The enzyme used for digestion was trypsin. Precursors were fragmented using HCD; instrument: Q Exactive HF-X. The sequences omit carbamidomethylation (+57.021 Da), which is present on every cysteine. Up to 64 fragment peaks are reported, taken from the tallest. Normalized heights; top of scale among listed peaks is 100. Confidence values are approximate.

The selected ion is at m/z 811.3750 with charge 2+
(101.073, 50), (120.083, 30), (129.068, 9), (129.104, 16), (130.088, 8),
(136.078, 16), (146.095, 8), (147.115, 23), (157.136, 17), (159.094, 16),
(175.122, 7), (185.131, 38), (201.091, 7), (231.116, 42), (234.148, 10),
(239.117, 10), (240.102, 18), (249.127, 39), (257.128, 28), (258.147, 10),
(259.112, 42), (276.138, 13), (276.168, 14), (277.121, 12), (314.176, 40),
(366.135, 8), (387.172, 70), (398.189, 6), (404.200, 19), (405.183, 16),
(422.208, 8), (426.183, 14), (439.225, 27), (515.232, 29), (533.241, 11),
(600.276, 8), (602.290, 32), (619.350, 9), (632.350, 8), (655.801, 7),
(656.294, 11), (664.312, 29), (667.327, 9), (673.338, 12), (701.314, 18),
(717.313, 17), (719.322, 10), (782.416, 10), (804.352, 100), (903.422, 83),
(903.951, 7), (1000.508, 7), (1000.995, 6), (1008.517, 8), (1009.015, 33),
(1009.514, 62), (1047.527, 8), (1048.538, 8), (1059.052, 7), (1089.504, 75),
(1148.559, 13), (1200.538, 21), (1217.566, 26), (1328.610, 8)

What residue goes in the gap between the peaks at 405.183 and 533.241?
For a gap of 128.058, the match is glutamine (Q), with residue mass 128.059.

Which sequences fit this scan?
  EFQQWVSDYYEK 99%

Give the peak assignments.
101.073 → Q immonium
120.083 → F immonium
129.104 → y(1)-H2O+
130.088 → y(1)-NH3+
136.078 → Y immonium
147.115 → y(1)+
159.094 → W immonium
249.127 → a(2)+
257.128 → QQ internal
258.147 → y(2)-H2O+
259.112 → b(2)-H2O+
276.138 → FQ internal
277.121 → b(2)+
366.135 → SDY internal
387.172 → b(3)-H2O+
404.200 → FQQ internal
405.183 → b(3)+
439.225 → y(3)+
515.232 → b(4)-H2O+
533.241 → b(4)+
600.276 → y(9)-H2O++
602.290 → y(4)+
664.312 → y(10)-H2O++
701.314 → b(5)-H2O+
717.313 → y(5)+
719.322 → b(5)+
804.352 → y(6)+
903.422 → y(7)+
1089.504 → y(8)+
1200.538 → y(9)-NH3+
1217.566 → y(9)+
1328.610 → y(10)-NH3+